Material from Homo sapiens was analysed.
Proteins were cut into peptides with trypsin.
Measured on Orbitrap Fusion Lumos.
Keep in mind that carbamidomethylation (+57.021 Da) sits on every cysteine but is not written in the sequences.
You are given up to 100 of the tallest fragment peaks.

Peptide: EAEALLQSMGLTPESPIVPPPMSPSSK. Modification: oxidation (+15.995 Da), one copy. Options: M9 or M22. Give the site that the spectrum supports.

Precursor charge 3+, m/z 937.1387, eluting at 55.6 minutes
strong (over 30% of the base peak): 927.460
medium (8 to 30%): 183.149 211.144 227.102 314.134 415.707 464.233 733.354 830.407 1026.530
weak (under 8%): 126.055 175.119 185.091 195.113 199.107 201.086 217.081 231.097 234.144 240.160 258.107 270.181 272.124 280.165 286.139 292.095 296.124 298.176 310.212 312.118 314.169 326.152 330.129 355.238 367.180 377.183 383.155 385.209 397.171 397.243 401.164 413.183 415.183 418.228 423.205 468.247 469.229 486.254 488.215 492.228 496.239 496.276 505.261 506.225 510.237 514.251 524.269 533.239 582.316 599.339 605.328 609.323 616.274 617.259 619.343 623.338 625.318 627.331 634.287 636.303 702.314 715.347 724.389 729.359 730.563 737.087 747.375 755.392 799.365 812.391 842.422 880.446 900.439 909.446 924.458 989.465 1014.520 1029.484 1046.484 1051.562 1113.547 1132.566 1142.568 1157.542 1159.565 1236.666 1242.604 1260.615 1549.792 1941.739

Evidence: y9++ at 464.233, y8 at 830.407 and y9 at 927.460. Fits M9. Does not fit M22. The answer is M9, corresponding to EAEALLQSM[Oxidation]GLTPESPIVPPPMSPSSK.

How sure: very high
Fragment matches: y2 (234.144), y4 (418.228), y5 (505.261), y6 (636.303), y7 (733.354), y7++ (367.180), y8 (830.407), y8++ (415.707), y9 (927.460), y9++ (464.233), y10 (1026.530), y12 (1236.666), y15 (1549.792), b2 (201.086), b3 (330.129), b4 (401.164), b5 (514.251), b6 (627.331), b7 (755.392), b8 (842.422), b9 (989.465), b10 (1046.484), b11 (1159.565), b12 (1260.615), y7-H2O (715.347), y8-H2O (812.391), y9-H2O (909.446), b3-H2O (312.118), b4-H2O (383.155), b5-H2O (496.239), b6-H2O (609.323), b12-H2O (1242.604), a5 (486.254), a6 (599.339), int PI-CO (183.149), int SP (185.091), int PP (195.113), int TP (199.107), int PI (211.144), int ES (217.081), int PE (227.102), int AEA (272.124), int SPI-H2O (280.165), int SM[Oxidation]G (292.095), int PES-H2O (296.124), int SPI (298.176), int PIV (310.212), int PES (314.134), int EAL (314.169), int PPM (326.152), int AEAL (385.209), int SPIV (397.243), int PPMS (413.183), int TPES (415.183), int PPPM (423.205), int PPPMS (510.237), int PESPI (524.269), int PESPIV (623.338)